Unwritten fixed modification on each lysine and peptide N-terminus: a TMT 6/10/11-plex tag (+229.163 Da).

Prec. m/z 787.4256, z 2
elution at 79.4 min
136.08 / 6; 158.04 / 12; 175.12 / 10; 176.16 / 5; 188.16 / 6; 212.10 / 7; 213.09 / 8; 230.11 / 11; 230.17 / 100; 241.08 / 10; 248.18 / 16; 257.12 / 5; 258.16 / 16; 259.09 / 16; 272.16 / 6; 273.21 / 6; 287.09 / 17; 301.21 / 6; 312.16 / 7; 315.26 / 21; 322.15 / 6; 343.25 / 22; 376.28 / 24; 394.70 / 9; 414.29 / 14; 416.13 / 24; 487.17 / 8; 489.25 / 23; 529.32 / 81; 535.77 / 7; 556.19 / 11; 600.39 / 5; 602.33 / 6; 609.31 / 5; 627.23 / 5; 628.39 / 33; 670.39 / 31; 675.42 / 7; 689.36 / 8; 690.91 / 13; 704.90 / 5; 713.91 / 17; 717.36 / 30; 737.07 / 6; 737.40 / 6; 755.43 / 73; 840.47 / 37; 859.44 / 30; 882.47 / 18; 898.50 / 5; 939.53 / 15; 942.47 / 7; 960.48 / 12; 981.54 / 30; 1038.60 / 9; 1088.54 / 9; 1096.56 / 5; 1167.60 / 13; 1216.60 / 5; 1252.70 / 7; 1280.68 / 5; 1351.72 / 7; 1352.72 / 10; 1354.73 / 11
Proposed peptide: IADVPDVVVDRM(+15.99)
Estimated confidence: very strong, 99%
Modified residues: oxidation on M12 | Calculated monoisotopic mass: 1572.8384 Da | Explained intensity: 57% | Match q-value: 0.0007 | Source protein: Isoform A of Calcium-transporting ATPase sarcoplasmic/endoplasmic reticulum type (SERCA, P22700-2) | Protein positions: 991-1002 | Taxon: Drosophila melanogaster | Precursor neutral mass: 1572.837 Da | Order not fixed by the main ion series: P5-D6, V9-D10
Ions assigned: whole tag 230.17; y2-CH4SO 258.16; DVP internal 312.16; a1 315.26; y2 322.15; b1 343.25; b2 414.29; b3 529.32; a4 600.39; b4 628.39; y6-CH4SO 670.39; b11^2 704.90; y6-NH3 717.36; prec-CH4SO^2 755.43; b6 840.47; y8-CH4SO 882.47; b7 939.53; y9-CH4SO 981.54; b8 1038.60; y10-CH4SO 1096.56; y11-CH4SO 1167.60; b10 1252.70

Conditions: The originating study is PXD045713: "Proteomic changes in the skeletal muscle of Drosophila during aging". The sample originates from Drosophila melanogaster. Sample details: run type: fraction series; strain: w1118; material: thorax (skeletal muscle), male; mixed conditions: age 1 week and 8 weeks; fraction: 11. Enzyme: trypsin. Instrument: Orbitrap Fusion, HCD.